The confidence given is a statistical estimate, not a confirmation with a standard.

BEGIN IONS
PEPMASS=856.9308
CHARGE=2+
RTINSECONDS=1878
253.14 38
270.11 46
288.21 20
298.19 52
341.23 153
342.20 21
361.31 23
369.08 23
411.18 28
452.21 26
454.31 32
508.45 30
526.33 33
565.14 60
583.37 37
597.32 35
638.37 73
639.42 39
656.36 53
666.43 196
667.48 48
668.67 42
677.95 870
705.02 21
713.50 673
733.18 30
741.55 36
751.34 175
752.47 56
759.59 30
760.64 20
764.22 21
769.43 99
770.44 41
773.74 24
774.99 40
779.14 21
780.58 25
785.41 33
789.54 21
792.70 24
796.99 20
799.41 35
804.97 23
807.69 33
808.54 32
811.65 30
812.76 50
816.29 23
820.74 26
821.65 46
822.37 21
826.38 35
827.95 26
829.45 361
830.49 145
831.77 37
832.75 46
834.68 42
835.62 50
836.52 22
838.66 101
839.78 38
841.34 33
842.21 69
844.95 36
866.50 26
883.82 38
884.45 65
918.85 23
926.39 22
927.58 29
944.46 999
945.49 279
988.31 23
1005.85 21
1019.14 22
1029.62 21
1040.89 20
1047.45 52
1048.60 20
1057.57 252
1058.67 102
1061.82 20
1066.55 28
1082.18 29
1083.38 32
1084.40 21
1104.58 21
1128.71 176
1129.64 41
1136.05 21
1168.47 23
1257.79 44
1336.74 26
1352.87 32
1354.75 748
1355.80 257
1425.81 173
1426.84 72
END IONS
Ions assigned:
mz,ion
361.31,y3+
508.45,y4+
666.43,y6+
829.45,y7+
944.46,y8+
1057.57,y9+
1128.71,y10+
1354.75,y12+
677.95,y12++
1425.81,y13+
713.50,y13++
288.21,b2+
656.36,b6+
769.43,b7+
884.45,b8+
1047.45,b9+
1104.58,b10+
927.58,y8-NH3+
1336.74,y12-H2O+
270.11,b2-H2O+
341.23,b3-H2O+
638.37,b6-H2O+
751.34,b7-H2O+
866.50,b8-H2O+
639.42,b6-H2O+ M+1
667.48,y6+ M+1
752.47,b7-H2O+ M+1
770.44,b7+ M+1
830.49,y7+ M+1
945.49,y8+ M+1
1048.60,b9+ M+1
1058.67,y9+ M+1
1129.64,y10+ M+1
1355.80,y12+ M+1
1426.84,y13+ M+1
Top candidate: WTAPEAIN(+0.98)YGTFTIK [confident]
Calculated monoisotopic mass: 1711.8457 Da; Taxon: Homo sapiens; Order not shown by the fragments: W1-T2, P4-E5, T13-K15

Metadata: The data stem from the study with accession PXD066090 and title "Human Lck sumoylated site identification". Species: Homo sapiens. HEK293T cells cotransfected with Flag-Lck and Myc-SUMO1 T95R; anti-Flag immunoprecipitation under stringent conditions, SDS-PAGE, gel band excision, in-gel tryptic digestion; LTQ Orbitrap Elite. Sample conditions: strain: HEK293T; material: cells; genotype: overexpression of Flag-Lck and Myc-SUMO1 T95R; extract: anti-Flag immunoprecipitate, SDS-PAGE gel band. The enzyme used for digestion was trypsin. Instrument = LTQ Orbitrap Elite; fragmentation = CID. MS2 resolution: low (0.5 m/z tolerance).